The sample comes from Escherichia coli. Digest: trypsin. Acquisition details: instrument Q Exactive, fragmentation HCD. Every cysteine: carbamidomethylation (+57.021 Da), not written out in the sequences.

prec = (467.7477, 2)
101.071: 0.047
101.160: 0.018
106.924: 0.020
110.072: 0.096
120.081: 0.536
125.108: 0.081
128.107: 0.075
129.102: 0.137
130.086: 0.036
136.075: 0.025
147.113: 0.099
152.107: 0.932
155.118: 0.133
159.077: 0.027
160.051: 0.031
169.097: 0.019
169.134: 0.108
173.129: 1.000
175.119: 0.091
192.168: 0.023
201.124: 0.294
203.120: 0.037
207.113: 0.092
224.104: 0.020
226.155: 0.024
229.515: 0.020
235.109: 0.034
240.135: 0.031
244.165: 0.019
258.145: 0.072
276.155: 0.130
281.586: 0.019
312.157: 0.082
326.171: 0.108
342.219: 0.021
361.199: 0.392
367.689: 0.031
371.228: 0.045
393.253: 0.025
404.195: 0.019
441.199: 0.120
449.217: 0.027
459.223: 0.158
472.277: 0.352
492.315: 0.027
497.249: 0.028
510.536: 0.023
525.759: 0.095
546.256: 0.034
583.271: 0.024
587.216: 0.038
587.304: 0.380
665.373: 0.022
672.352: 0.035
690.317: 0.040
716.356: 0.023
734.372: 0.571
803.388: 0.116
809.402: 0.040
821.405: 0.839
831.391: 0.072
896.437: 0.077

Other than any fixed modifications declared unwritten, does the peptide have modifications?
Yes. Present: crotonylation on K5.

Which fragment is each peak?
F immonium 120.081 | y1-18 129.102 | y1-17 130.086 | y1 147.113 | a2 173.129 | b2 201.124 | int SF-28 207.113 | int SF 235.109 | y2-18 258.145 | y2 276.155 | int DK(+68.03) 312.157 | int K(+68.03)E 326.171 | y5(2+) 367.689 | int DK(+68.03)E 441.199 | int FDK(+68.03) 459.223 | y3 472.277 | int SFDK(+68.03) 546.256 | y4 587.304 | y5-18 716.356 | y5 734.372 | y6-18 803.388 | y6 821.405

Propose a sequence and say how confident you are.
LSFDK(+68.03)EK
Reliability: 99%

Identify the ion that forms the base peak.
At m/z 173.129 the ion is a2, which denotes the first 2 residues (LS), charge 1+, minus CO.

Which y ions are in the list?
y1, y2, y3, y4, y5 and y6.